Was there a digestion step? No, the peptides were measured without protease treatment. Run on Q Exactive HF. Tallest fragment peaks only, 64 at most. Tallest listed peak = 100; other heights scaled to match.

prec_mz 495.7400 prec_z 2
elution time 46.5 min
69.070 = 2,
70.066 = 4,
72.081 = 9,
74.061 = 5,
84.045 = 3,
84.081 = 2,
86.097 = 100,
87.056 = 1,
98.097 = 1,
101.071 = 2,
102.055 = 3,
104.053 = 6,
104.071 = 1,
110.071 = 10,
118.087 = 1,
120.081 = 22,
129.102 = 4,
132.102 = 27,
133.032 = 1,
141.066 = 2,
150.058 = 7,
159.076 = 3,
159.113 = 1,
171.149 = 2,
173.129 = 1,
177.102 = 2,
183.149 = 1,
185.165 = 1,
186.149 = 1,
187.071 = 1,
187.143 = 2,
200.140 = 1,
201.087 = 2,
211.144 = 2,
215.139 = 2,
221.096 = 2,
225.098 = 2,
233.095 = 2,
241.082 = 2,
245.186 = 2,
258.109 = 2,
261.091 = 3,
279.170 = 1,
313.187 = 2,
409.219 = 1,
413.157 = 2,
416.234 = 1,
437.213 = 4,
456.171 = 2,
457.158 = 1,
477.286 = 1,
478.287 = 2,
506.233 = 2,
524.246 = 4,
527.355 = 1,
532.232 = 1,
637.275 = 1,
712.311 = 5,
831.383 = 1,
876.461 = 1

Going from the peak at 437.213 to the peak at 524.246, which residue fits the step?
Taking the difference yields 87.033, in agreement with serine (S), residue mass 87.032.

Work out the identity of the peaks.
86.097 immonium L/I | 104.053 immonium M | 110.071 immonium H | 120.081 immonium F | 132.102 y1 | 159.076 a2 | 187.071 b2 | 225.098 int. HS | 279.170 y2 | 409.219 a4 | 413.157 int. HSMG | 437.213 b4 | 506.233 b5-18 | 524.246 b5 | 637.275 b6-18 | 712.311 b7

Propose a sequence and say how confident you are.
#1 DAIHSMGFI - 0.98